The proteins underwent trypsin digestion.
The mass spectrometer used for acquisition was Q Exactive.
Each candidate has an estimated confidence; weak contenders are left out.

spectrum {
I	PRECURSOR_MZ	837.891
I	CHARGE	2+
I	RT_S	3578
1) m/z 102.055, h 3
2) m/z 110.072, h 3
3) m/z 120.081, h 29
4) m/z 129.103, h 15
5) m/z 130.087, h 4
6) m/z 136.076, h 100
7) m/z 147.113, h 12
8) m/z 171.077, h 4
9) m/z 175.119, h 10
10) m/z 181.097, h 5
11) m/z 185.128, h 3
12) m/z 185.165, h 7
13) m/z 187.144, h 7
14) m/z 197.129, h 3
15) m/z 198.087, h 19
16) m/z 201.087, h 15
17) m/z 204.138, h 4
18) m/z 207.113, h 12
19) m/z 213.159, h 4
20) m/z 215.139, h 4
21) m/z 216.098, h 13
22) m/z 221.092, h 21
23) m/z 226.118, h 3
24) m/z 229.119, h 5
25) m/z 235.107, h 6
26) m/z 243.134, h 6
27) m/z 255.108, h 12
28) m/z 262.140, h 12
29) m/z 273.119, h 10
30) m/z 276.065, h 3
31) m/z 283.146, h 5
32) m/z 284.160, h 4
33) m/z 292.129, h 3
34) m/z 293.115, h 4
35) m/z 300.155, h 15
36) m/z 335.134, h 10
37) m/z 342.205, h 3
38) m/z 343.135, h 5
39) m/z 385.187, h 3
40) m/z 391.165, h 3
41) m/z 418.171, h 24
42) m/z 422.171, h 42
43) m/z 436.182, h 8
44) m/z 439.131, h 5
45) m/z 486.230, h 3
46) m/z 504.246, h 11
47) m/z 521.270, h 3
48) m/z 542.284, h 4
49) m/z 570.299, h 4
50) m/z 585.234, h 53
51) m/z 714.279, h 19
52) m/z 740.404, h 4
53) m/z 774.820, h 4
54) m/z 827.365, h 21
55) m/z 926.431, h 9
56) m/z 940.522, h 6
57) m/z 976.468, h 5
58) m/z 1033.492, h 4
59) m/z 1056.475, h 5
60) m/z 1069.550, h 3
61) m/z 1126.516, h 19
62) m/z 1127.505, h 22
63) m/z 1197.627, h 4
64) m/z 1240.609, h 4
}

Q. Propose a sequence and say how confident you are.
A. YGNTIAEVLEYC(+57.02)DK (99%)

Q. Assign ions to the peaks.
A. 136.076 Imm-Y, 585.234 y4, 422.171 y3, 418.171 b4-H2O, 221.092 b2, 827.365 y6, 1126.516 y9, 714.279 y5, 198.087 internal NT-H2O, 129.103 y1-H2O, 300.155 internal AEV, 201.087 internal AE, 216.098 internal NT, 147.113 y1, 255.108 internal GNT-H2O, 262.140 y2, 273.119 internal GNT, 335.134 b3, 926.431 y7, 436.182 b4, 185.165 internal VL-CO, 187.144 internal TI-CO, 243.134 internal LE, 439.131 internal YC(+57.02)D, 229.119 internal EV, 215.139 internal TI, 213.159 internal VL, 130.087 y1-NH3, 293.115 internal EY, 276.065 internal C(+57.02)D, 197.129 internal TI-H2O, 102.055 Imm-E, 342.205 internal EVL, 185.128 internal IA

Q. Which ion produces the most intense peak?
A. That peak, m/z 136.076, is Imm-Y: the immonium ion of tyrosine.

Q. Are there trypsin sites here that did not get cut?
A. There are none.

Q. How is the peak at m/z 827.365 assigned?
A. mz=827.365; ion=y6; description=the last 6 residues (LEYCDK), charge 1+

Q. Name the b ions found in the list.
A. b2, b3 and b4.